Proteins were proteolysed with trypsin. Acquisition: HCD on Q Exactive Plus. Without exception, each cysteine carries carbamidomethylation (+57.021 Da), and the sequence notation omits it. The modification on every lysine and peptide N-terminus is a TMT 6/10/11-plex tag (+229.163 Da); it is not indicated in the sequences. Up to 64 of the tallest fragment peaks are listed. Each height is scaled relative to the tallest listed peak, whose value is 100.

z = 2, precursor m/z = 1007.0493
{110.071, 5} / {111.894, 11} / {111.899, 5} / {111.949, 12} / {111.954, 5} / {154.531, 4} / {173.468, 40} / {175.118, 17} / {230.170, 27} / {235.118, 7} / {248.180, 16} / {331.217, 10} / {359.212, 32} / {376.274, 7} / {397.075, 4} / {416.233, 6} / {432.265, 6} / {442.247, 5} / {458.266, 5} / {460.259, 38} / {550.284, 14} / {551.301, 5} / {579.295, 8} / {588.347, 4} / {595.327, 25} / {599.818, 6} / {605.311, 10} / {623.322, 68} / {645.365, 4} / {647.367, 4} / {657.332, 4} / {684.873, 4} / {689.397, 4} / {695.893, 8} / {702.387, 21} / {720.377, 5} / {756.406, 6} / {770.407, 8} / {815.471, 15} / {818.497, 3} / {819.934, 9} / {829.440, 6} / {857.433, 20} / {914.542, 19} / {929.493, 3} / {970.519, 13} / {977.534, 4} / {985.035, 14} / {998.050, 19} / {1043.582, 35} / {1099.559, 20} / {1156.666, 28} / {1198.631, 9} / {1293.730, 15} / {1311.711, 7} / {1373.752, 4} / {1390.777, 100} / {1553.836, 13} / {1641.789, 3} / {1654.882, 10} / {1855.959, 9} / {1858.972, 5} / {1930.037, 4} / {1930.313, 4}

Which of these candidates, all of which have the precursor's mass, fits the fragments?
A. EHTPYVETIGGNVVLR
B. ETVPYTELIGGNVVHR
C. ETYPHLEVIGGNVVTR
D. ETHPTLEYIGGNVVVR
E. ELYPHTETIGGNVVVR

Result: C, ETYPHLEVIGGNVVTR.

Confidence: confident
Ion assignments: 175.12: y1, 588.35: y5, 645.37: y6, 702.39: y7, 815.47: y8, 914.54: y9, 1043.58: y10, 1156.67: y11, 1293.73: y12, 647.37: y12²⁺, 1390.78: y13, 695.89: y13²⁺, 1553.84: y14, 1654.88: y15, 359.21: b1, 460.26: b2, 623.32: b3, 720.38: b4, 857.43: b5, 970.52: b6, 1099.56: b7, 1198.63: b8, 599.82: b8²⁺, 1311.71: b9, 684.87: b10²⁺, 770.41: b12²⁺, 819.93: b13²⁺, 1373.75: y13-NH3, 442.25: b2-H2O, 605.31: b3-H2O, 331.22: a1, 432.27: a2, 595.33: a3, 829.44: a5, 998.05: prec-H2O²⁺, 235.12: int PH, 689.40: int PHLEVI, 110.07: Imm-H, 230.17: intact tag